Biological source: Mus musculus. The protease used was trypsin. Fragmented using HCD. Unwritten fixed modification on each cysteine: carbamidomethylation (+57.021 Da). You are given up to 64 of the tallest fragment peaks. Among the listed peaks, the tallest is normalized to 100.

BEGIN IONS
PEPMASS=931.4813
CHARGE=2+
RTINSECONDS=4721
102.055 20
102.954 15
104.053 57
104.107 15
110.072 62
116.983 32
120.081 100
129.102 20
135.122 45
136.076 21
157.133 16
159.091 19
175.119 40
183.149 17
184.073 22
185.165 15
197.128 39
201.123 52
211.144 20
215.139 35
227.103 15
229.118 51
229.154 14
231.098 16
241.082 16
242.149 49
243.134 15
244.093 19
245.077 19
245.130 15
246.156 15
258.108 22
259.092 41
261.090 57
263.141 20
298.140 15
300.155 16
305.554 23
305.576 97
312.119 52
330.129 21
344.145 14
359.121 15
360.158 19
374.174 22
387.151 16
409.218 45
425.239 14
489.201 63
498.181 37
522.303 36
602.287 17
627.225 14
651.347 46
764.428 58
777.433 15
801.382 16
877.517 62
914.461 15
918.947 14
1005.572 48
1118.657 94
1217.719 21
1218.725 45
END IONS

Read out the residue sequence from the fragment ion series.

The uncharged mass of the precursor at m/z 931.4813 (2+) is 1860.948 Da.

y ladder, read from the C-terminal end, beginning with water plus a proton (19.018):
y1 175.119: +156.101 = R
y2 246.156: +71.037 = A
y3 409.218: +163.062 = Y
y4 522.303: +113.085 = L/I
y5 651.347: +129.044 = E
y6 764.428: +113.081 = L/I
y7 877.517: +113.089 = L/I
y8 1005.572: +128.055 = Q
y9 1118.657: +113.085 = L/I
y10 1217.719: +99.062 = V
From the last y ion to the whole peptide (MH+): 644.24 = residues not identified by this step

With a proton (1.007) as the starting point, the b ladder from the N-terminus reads:
b2 259.092: +258.085 = a mass that would fit E + E
b3 330.129: +71.037 = A

b 330.129 plus y 1217.719 differs from the neutral mass plus two protons by 315.11 = a gap that may be E + W (this step gives no order)

Sequence with mass gaps: <258.085>A<315.11>VLQLLELYAR. I and L are not distinguished.

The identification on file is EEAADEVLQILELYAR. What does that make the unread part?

Gap 258.085 -> EE (258.085)
Gap 315.11 -> ADE (315.107)
Calculated mass 1860.947 Da; observed 1860.948 Da.

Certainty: confident, 99%
Peaks accounted for: [(1118.657, "y9"), (877.517, "y7"), (764.428, "y6"), (312.119, "b3-H2O"), (1005.572, "y8"), (651.347, "y5"), (409.218, "y3"), (259.092, "b2"), (175.119, "y1"), (498.181, "b5-H2O"), (522.303, "y4"), (258.108, "internal AAD"), (1217.719, "y10"), (330.129, "b3"), (136.076, "imm Y"), (102.055, "a1"), (387.151, "internal EAAD"), (241.082, "b2-H2O"), (231.098, "a2"), (246.156, "y2"), (344.145, "internal DEV"), (627.225, "b6-H2O")]